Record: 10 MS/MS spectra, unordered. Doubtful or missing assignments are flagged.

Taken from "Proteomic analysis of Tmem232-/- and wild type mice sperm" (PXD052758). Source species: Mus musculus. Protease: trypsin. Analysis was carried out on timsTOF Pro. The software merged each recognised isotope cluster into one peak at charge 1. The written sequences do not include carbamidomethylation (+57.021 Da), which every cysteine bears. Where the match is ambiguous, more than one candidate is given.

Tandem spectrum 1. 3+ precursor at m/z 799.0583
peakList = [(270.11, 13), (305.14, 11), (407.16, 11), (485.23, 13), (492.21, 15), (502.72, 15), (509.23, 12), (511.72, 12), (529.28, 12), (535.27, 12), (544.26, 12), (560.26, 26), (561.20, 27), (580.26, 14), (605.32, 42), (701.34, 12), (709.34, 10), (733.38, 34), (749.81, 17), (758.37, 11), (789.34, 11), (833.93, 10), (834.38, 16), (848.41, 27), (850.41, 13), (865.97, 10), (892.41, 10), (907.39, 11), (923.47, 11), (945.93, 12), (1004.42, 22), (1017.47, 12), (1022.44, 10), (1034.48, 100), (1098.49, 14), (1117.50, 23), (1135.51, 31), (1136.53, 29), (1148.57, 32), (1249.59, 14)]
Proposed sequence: STTESGKDESLIIWDQMWIR
Probability correct: 90%
Not ruled out: none close
Monoisotopic mass: 2394.1526 Da
Measured neutral mass: 2394.153 Da
Cleavage: one end was not made by the enzyme
Residues the ladder does not order: S1-S10, M17-R20
Fragment matches:
ion	m/z
b10-H2O^2	502.72
y7-NH3^2	509.23
b10^2	511.72
y4	605.32
y5	733.38
b8-NH3	789.34
y6	848.41
b10-H2O	1004.42
y7-NH3	1017.47
b10	1022.44
y7	1034.48
b11-H2O	1117.50
b11	1135.51

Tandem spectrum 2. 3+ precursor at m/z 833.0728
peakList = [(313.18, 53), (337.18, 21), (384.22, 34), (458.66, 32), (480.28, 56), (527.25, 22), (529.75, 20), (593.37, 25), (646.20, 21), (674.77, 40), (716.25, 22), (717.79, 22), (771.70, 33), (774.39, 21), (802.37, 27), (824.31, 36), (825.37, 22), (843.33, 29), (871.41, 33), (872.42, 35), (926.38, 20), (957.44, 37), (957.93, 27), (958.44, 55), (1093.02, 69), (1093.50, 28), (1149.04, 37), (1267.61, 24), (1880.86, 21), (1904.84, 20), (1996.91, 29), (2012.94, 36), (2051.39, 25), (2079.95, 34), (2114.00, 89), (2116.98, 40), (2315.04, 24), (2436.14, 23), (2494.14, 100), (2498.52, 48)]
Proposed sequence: ALQATVGN(+0.98)SYKCNTEEHIFVSK
Probability correct: 85%
Not ruled out: none close
Monoisotopic mass: 2496.1955 Da
Measured neutral mass: 2496.197 Da
Residues the ladder does not order: A1-L2, G7-N8, S9-H17, F19-K22
Fragment matches:
ion	m/z
b3	313.18
b4	384.22
y4	480.28
y5	593.37
y20^3	771.70
y14^2	871.41
y16^2	957.44
y19^2	1093.02
b17	1904.84
y17	2012.94
y18	2114.00

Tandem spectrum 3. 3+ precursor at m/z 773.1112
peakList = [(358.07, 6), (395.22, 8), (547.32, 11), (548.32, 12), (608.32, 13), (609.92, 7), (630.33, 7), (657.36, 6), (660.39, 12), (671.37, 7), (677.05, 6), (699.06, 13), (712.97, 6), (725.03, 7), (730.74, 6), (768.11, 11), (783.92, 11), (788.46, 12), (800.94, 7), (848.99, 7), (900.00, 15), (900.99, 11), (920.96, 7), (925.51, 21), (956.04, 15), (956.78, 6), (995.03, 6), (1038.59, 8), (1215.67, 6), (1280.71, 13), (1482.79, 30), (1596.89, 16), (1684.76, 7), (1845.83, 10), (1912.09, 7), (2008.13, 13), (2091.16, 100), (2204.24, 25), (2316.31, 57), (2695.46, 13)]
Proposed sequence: LLT(-18.01)PITTLTSQQIHQILASTR
Probability correct: 75%
Not ruled out: none close
Measured neutral mass: 2316.312 Da
Fragment matches:
ion	m/z
y5	547.32
y6	660.39
y7	788.46
y8	925.51
y17^2	956.04
y9	1038.59
y13	1482.79
y18	2008.13
y19	2091.16
y20	2204.24

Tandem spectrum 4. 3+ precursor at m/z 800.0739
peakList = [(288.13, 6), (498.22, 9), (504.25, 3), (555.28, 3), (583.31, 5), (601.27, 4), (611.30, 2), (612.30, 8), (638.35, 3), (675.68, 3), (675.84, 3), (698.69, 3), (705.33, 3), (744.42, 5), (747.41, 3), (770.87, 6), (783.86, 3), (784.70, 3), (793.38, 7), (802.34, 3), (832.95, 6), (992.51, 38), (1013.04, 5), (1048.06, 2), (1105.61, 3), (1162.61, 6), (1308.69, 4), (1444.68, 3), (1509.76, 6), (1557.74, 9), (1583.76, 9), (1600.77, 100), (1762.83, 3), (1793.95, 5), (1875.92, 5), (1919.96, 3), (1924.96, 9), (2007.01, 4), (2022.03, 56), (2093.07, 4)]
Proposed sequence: ASFAPMEDKLN(+0.98)QAHLEVQQLK
Probability correct: 55%
Not ruled out: ASFAPMEDKLNQ(+0.98)AHLEVQQLK, probability 25%
Positional isomers that this scan does not fully resolve.
Measured neutral mass: 2397.200 Da
Fragment matches, taking the likeliest candidate:
ion	m/z
b3-H2O	288.13
internal PMEDK	601.27
y6	744.42
y14^2	832.95
y11	1308.69
y15	1793.95
y16	1924.96
y17	2022.03
y18	2093.07

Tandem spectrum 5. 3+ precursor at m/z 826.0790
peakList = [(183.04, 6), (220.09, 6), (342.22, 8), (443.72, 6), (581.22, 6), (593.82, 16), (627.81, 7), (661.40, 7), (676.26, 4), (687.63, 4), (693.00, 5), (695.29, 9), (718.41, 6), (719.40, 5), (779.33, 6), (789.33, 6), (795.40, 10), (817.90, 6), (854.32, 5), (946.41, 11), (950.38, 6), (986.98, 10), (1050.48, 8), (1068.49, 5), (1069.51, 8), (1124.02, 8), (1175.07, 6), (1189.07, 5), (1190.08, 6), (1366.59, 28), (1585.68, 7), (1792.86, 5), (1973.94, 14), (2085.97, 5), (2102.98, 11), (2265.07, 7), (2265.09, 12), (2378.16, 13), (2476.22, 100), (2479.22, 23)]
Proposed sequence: VLQYYQESEKPEELGSVTVQK, carrying a sodium ion in place of a proton (+21.982 Da) at an undetermined site
Probability correct: 40%
Not ruled out: none close
Measured neutral mass: 2475.215 Da
Fragment matches:
ion	m/z
y11^2	593.82
y6	661.40
y7	718.41
b6	795.40
b7	946.41
y17^2	986.98
y18^2	1068.49
y19-NH3^2	1124.02
y20^2	1189.07
y16-NH3	1792.86
b18-NH3	2085.97
b18	2102.98
prec	2476.22

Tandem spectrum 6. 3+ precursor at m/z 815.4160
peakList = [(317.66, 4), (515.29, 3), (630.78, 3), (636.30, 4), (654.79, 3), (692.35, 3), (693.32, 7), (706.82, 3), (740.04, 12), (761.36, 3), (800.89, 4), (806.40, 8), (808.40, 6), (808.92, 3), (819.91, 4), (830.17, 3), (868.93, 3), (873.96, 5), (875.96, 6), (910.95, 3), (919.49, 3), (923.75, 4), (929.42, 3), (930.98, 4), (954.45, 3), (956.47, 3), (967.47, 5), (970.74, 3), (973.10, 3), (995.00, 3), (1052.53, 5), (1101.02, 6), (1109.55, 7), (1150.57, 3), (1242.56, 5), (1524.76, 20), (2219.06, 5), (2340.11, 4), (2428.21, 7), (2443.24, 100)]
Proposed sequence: LINNEDKHYFHLILTEMANK via the M+1 peak
Probability correct: 40%
Not ruled out: LINN(+0.98)EDKHYFHLILTEMANK, probability 25%; LIN(+0.98)NEDKHYFHLILTEMANK, probability 20%
Measured neutral mass: 2443.226 Da (M+1 peak)
Fragment matches, taking the likeliest candidate:
ion	m/z
y6	693.32
y7	806.40
y13^2	808.92
b14^2	875.96
y8	919.49
y16^2	995.00
b12	1524.76
prec	2443.24

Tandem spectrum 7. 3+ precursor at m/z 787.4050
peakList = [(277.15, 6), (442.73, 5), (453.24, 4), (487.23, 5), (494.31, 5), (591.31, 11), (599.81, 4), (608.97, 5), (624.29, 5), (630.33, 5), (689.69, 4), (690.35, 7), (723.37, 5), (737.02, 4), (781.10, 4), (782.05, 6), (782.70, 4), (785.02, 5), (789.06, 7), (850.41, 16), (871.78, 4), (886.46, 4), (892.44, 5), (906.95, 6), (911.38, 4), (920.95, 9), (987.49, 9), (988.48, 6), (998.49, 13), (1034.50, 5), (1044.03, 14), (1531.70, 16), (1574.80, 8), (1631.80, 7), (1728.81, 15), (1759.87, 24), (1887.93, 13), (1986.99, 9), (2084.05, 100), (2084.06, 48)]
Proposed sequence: unassigned
Measured neutral mass: 2359.193 Da

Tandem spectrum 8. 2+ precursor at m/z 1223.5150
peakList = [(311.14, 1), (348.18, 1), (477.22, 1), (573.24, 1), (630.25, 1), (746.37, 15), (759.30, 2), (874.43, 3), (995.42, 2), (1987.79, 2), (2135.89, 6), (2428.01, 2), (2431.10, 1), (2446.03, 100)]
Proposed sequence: FYFN(+0.98)GEYAGFDEMQPTAESGGK
Probability correct: 90%
Not ruled out: none close
Monoisotopic mass: 2445.0107 Da
Measured neutral mass: 2445.015 Da
Residues the ladder does not order: F1-Y2, F3-N4, Y7-M13, P15-A17, S19-K22
Fragment matches:
ion	m/z
b2	311.14
y4	348.18
y5	477.22
b4	573.24
b5	630.25
y8	746.37
b6	759.30
y9	874.43
y20	2135.89
prec	2446.03

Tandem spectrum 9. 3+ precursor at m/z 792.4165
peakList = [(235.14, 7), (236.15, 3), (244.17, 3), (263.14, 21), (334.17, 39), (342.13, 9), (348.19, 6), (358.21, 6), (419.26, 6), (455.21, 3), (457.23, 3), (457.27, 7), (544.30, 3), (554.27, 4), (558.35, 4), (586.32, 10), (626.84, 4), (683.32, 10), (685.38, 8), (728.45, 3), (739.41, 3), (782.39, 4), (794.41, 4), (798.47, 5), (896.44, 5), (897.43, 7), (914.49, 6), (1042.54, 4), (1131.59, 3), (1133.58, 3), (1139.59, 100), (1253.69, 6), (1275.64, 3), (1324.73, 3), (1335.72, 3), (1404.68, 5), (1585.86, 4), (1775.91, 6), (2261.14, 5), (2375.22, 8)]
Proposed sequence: ISGETIFVTAPHEATAGIIGVNR plus a sodium ion in place of a proton (+21.982 Da), site not determined
Probability correct: 25%
Not ruled out: none close
Measured neutral mass: 2374.228 Da
Fragment matches:
ion	m/z
y7	728.45
y22^2	1131.59
b12	1275.64
b13	1404.68
prec	2375.22

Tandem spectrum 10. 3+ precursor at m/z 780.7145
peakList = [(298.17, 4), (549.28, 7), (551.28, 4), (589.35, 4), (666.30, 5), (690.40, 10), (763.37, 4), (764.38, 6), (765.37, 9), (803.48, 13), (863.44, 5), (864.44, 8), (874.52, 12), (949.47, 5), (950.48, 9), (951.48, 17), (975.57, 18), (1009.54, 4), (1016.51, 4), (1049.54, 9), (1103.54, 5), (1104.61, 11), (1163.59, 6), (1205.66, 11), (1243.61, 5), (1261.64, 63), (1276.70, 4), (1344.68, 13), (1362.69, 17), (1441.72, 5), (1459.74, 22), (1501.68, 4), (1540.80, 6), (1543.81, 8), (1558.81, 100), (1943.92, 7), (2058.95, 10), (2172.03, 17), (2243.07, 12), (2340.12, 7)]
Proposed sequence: PALDSELLTCHSAEYVEHLR
Probability correct: 90%
Not ruled out: none close
Monoisotopic mass: 2339.1216 Da
Measured neutral mass: 2339.122 Da
Residues the ladder does not order: S5-L8, T9-H11, A13-R20
Fragment matches:
ion	m/z
y8	1016.51
y9	1103.54
y12	1501.68
y16	1943.92
y17	2058.95
y18	2172.03
y19	2243.07
prec	2340.12